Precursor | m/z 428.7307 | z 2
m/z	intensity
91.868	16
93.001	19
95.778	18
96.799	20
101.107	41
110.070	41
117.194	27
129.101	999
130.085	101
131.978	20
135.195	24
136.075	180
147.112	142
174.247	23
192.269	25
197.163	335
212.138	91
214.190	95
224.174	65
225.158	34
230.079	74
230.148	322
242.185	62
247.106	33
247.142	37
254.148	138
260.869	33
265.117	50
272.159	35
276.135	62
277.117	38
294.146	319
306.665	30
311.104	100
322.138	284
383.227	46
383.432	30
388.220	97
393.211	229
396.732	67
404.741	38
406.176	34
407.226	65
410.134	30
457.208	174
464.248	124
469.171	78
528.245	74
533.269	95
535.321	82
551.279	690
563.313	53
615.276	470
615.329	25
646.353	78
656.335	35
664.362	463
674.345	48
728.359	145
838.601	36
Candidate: KISAYM[Oxidation]K 99%
Modifications: oxidation on M6
Monoisotopic mass: 855.4524 Da
Precursor mass error: -6.5 ppm
Explained intensity: 79%
Cleavages seen: 6 of 6
Residues the ladder does not order: none
Fragment ions: 101.107 (a1); 129.101 (y1-H2O); 130.085 (y1-NH3); 136.075 (Y immonium); 147.112 (y1); 214.190 (a2); 224.174 (b2-H2O); 225.158 (b2-NH3); 230.148 (y2-CH4SO); 242.185 (b2); 254.148 (internal ISA-H2O); 272.159 (internal ISA); 276.135 (y2-H2O); 277.117 (y2-NH3); 294.146 (y2); 322.138 (internal SAY); 383.227 (b4-NH3); 393.211 (y3-CH4SO); 396.732 (p-CH4SO++); 457.208 (y3); 464.248 (y4-CH4SO); 469.171 (internal SAYM[Oxidation]); 528.245 (y4); 535.321 (a5); 551.279 (y5-CH4SO); 563.313 (b5); 615.276 (y5); 646.353 (b6-CH4SO); 664.362 (y6-CH4SO); 728.359 (y6)

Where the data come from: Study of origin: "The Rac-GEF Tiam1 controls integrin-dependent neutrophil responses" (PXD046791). Taxon: Mus musculus. Recorded for this sample: material: neutrophils; treatment: fMLP; bait GST-Rac1-G15A; extract: GST-Rac1-G15A pull-down, high-pH reversed-phase fractions. For digestion, trypsin was used. Data were collected with HCD fragmentation on Orbitrap Fusion Lumos.